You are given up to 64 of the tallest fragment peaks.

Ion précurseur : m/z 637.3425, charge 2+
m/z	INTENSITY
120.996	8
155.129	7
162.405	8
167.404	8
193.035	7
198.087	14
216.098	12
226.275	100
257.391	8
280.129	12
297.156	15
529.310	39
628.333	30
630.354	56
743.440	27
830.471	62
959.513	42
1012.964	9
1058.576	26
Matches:
#1 QSVESITGPISR: 99%
Mods: none
Chemical formula: C53H92N16O20
Theoretical neutral mass: 1272.6674 Da
Precursor error: +2.4 ppm
Explained intensity: 66%
Backbone bonds with an ion: 6 of 11
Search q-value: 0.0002
Protein match: Acetohydroxy-acid reductoisomerase (CHLRE_10g434750v5, A8IAT4)
Position in protein: 307-318
Order not shown by the fragments: Q1-S2, G8-R12
Ion assignments: y5 = 529.310; y6 = 630.354; y7 = 743.440; y8 = 830.471; y9 = 959.513; y10 = 1058.576; b2 = 216.098; b2-H2O = 198.087; b3-H2O = 297.156; p-H2O++ = 628.333

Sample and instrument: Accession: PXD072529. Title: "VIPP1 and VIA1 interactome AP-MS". Species in the dataset: Synechocystis sp. PCC 6803 and Chlamydomonas reinhardtii. Sample conditions: extract: co-immunoprecipitation eluate, in-gel trypsin digest. Proteins were proteolysed with trypsin. Peptide fragmentation: HCD.